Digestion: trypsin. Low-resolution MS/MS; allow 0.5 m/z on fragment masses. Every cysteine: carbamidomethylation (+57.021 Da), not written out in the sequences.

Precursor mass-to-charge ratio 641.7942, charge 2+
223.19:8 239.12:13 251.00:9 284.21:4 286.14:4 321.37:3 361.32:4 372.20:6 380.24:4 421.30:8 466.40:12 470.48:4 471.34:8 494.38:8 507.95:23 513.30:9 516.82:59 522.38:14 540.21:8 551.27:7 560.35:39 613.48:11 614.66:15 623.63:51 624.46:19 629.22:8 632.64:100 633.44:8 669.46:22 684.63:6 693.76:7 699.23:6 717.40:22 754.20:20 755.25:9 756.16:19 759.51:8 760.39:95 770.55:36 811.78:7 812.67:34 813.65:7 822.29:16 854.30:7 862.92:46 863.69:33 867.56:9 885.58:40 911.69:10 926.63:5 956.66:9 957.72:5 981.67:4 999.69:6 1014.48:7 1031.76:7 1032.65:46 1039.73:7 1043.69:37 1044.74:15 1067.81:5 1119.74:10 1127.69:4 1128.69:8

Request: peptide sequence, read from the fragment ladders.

A precursor at m/z 641.7942 with charge 2+ means a neutral mass of 1281.574 Da.

The y series is read from the C-terminus and starts from water plus a proton (19.018):
y2 284.21: +265.19 = a gap (could be H + K/Q, in either order)
y3 421.30: +137.09 = H
y4 522.38: +101.08 = T
y5 669.46: +147.08 = F
y6 770.55: +101.09 = T
y7 885.58: +115.03 = D
y8 1032.65: +147.07 = F
y9 1119.74: +87.09 = S
Interval from the last y ion to the full peptide (MH+): 162.84 = Y

Take a proton (1.007) as the start and read the b series from the N-terminus:
b? 513.30: +512.29 = a gap that this step does not resolve
b? 999.69: +486.39 = a gap that this step does not resolve
b? 1128.69: +129.00 = E
End of the b ladder to MH+ - H2O: 135.88 = a gap that this step does not resolve

Combined: YSFDTFTHE[135.88 Da]. These steps give only the mass of each gap.

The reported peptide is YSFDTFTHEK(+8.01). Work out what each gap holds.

135.88: K(+8.01), 136.109 by calculation
Calculated mass 1281.576 Da; observed 1281.574 Da.

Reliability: confident, 99%
Fragment assignments: 223.19 a2+; 284.21 y2+; 380.24 b3-H2O+; 421.30 y3+; 507.95 y8-H2O++; 513.30 b4+; 516.82 y8++; 522.38 y4+; 560.35 y9++; 632.64 parent-H2O++; 669.46 y5+; 770.55 y6+; 867.56 y7-H2O+; 885.58 y7+; 981.67 b8-H2O+; 999.69 b8+; 1032.65 y8+; 1119.74 y9+; 1128.69 b9+